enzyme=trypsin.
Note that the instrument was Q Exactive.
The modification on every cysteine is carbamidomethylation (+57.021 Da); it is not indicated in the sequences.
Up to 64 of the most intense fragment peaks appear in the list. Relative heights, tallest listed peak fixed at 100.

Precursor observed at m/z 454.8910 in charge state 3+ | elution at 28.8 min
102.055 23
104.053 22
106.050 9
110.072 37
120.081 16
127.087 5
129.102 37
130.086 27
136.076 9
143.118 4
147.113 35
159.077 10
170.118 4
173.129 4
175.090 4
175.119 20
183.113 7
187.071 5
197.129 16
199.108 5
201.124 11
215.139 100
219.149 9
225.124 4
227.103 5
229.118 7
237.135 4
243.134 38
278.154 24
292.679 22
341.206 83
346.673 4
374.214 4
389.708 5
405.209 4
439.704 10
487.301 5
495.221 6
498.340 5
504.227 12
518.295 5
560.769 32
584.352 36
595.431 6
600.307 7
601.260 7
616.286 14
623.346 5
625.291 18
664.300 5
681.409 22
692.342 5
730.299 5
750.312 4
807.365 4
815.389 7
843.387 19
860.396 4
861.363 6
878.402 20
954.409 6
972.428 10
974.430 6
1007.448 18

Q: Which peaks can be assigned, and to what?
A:
- y1 +K, 147.113
- y2 +M, 278.154
- y5 +REE, 692.342
- y5^2, 346.673
- y6 +D, 807.365
- y7 +A, 878.402
- y7^2, 439.704
- y8 +E, 1007.448
- y8^2, 504.227
- y9^2 +L, 560.769
- y10^2 +E, 625.291
- b2 +LE, 243.134
- y1-H2O, 129.102
- y1-NH3, 130.086
- y7-H2O, 860.396
- y8-H2O^2, 495.221
- y10-H2O^2, 616.286
- b2-H2O, 225.124
- b7-H2O^2, 405.209
- a2, 215.139
- int AD-CO, 159.077
- int AD, 187.071
- E immonium, 102.055
- M immonium, 104.053

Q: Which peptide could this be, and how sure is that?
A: LELEADREEMK - high

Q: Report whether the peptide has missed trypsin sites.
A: After R7; 1 in total.

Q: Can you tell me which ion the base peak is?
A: m/z 215.139, ion a2, the first 2 residues (LE), charge 1+, minus CO.